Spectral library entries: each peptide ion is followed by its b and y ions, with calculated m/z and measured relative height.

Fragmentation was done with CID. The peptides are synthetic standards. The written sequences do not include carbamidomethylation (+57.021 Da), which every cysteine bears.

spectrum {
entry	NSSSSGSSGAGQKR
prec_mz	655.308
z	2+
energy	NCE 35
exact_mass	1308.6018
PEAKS
202.082 (11%) (b2),
289.114 (5%) (b3),
303.214 (11%) (y2),
352.196 (3%) (y7++),
376.146 (5%) (b4),
395.712 (5%) (y8++),
424.223 (3%) (y9++),
431.272 (8%) (y3),
463.178 (5%) (b5),
467.739 (15%) (y10++),
488.294 (32%) (y4),
511.255 (33%) (y11++),
520.200 (6%) (b6),
554.771 (100%) (y12++),
559.331 (17%) (y5),
568.252 (6%) (b13++),
598.287 (58%) (y13++),
607.232 (11%) (b7),
616.353 (45%) (y6),
694.264 (3%) (b8),
703.385 (44%) (y7),
751.285 (5%) (b9),
790.417 (30%) (y8),
822.322 (6%) (b10),
847.438 (67%) (y9),
879.344 (2%) (b11),
934.470 (62%) (y10),
1007.402 (3%) (b12),
1021.502 (39%) (y11),
1108.534 (23%) (y12),
1135.497 (9%) (b13)
}

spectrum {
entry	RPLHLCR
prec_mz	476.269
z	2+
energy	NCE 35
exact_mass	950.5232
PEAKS
175.119 (12%) (y1),
252.656 (3%) (b4++),
254.161 (3%) (b2),
293.150 (1%) (y4++),
309.198 (5%) (b5++),
335.150 (4%) (y2),
349.692 (5%) (y5++),
367.245 (8%) (b3),
389.213 (13%) (b6++),
398.218 (100%) (y6++),
448.234 (92%) (y3),
504.304 (4%) (b4),
585.293 (8%) (y4),
617.388 (5%) (b5),
698.377 (4%) (y5),
777.419 (13%) (b6),
795.429 (18%) (y6)
}

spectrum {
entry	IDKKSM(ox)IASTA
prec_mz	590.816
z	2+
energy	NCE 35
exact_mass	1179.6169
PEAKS
191.103 (3%) (y2),
229.118 (2%) (b2),
278.135 (2%) (y3),
349.172 (1%) (y4),
357.213 (1%) (b3),
452.252 (7%) (b8++),
462.256 (2%) (y5),
476.760 (100%) (y9++),
485.308 (4%) (b4),
495.768 (9%) (b9++),
534.274 (10%) (y10++),
546.292 (25%) (b10++),
572.340 (6%) (b5),
609.291 (2%) (y6),
696.323 (2%) (y7),
719.376 (5%) (b6),
824.418 (8%) (y8),
832.460 (9%) (b7),
903.497 (18%) (b8),
952.513 (2%) (y9),
990.529 (3%) (b9)
}

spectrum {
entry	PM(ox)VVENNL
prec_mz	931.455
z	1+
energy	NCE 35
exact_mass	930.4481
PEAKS
344.164 (29%) (b3),
360.188 (2%) (y3),
443.232 (47%) (b4),
489.230 (4%) (y4),
572.275 (59%) (b5),
588.299 (23%) (y5),
686.318 (60%) (b6),
687.367 (25%) (y6),
800.361 (100%) (b7),
834.403 (4%) (y7)
}